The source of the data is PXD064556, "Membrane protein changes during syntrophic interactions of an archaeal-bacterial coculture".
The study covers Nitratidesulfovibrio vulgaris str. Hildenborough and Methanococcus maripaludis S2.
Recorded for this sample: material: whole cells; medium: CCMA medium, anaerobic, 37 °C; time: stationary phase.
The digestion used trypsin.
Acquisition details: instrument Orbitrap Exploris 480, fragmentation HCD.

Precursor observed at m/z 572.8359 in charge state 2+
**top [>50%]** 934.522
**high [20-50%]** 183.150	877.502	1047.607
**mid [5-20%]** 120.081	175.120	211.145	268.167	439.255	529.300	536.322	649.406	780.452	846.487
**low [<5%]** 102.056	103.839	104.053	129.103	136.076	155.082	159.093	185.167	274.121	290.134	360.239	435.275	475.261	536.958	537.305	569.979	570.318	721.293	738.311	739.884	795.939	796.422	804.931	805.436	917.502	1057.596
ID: PLGPMLTFLR (very strong, 99%)
Calculated mass: 1143.6474 Da | Mass error: +8.6 ppm | Cleavages seen: 8 of 9 | Protein match: histidine kinase (DVU_3152, Q726F6) | Location: 24-33 | Precursor neutral mass: 1143.657 Da | Residues whose order the peaks leave open: F8-L9
Peak assignments:
* 104.053 = imm(M)
* 120.081 = imm(F)
* 155.082 = internal GP
* 175.120 = y1
* 183.150 = a2
* 211.145 = b2
* 268.167 = b3
* 435.275 = y3
* 439.255 = y7++
* 536.322 = y4
* 649.406 = y5
* 780.452 = y6
* 877.502 = y7
* 917.502 = y8-NH3
* 934.522 = y8
* 1047.607 = y9